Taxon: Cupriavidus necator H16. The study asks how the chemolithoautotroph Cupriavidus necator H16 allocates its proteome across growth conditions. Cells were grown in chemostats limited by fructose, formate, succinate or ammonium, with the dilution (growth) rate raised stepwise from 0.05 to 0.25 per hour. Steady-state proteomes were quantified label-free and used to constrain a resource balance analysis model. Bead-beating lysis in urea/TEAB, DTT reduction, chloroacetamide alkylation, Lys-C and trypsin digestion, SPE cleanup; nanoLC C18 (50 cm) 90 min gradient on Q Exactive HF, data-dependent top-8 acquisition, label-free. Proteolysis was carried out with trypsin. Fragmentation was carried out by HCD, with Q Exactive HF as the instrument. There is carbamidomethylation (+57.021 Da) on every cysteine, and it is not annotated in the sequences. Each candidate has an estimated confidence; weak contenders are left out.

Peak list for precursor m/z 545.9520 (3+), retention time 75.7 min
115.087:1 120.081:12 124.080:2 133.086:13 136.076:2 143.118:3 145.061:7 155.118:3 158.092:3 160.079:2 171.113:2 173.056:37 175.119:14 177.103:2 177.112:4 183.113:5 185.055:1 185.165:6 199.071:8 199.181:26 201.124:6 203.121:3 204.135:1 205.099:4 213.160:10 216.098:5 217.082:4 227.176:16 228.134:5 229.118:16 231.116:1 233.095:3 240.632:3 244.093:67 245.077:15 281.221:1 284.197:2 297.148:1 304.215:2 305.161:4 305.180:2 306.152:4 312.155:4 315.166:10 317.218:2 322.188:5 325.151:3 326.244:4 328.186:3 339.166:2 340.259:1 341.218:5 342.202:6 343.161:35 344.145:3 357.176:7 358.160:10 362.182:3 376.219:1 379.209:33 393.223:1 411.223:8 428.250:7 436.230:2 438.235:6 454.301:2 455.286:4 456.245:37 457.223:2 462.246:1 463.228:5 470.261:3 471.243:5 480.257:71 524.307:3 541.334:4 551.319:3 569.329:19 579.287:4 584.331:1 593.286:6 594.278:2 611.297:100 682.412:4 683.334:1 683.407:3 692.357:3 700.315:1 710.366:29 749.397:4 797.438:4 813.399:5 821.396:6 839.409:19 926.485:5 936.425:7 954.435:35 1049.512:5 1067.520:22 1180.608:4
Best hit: DGAVLILDEVMTGFR
Probability correct: 0.99
Modified residues: none
Error: +0.2 ppm
Matched intensity: 88%
Protein: Glutamate-1-semialdehyde 2,1-aminomutase (hemL, Q0KDN9)
Organism: Cupriavidus necator
Observed mass: 1634.834 Da
Ions assigned:
120.08 → F immonium
143.12 → int AV-CO
145.06 → a2
158.09 → y1-NH3
171.11 → int AV
173.06 → b2
175.12 → y1
177.10 → int GF-CO
185.17 → int VL-CO
199.18 → int LI-CO
201.12 → int LD-CO
203.12 → int VM-CO
205.10 → int GF
213.16 → int VL
216.10 → a3
217.08 → int DE-CO
227.18 → int LI
228.13 → int GAV
229.12 → int LD
231.12 → int VM
233.10 → int MT
240.63 → y4(2+)
244.09 → b3
245.08 → int DE
284.20 → int AVL
297.15 → y5-H2O(2+)
305.16 → y2-NH3
306.15 → y5(2+)
315.17 → a4
322.19 → y2
325.15 → b4-H2O
326.24 → int VLI
340.26 → int LIL
341.22 → int GAVL
342.20 → int ILD
343.16 → b4
344.15 → int DEV
358.16 → int LDE
362.18 → y3-NH3
379.21 → y3
428.25 → a5
438.24 → b5-H2O
455.29 → int LILD
456.25 → b5
462.25 → y4-H2O
463.23 → y4-NH3
471.24 → int ILDE
480.26 → y4
541.33 → a6
551.32 → b6-H2O
569.33 → b6
593.29 → y5-H2O
611.30 → y5
682.41 → b7
692.36 → y6-H2O
710.37 → y6
797.44 → b8
821.40 → y7-H2O
839.41 → y7
926.49 → b9
936.43 → y8-H2O
954.44 → y8
1049.51 → y9-H2O
1067.52 → y9
1180.61 → y10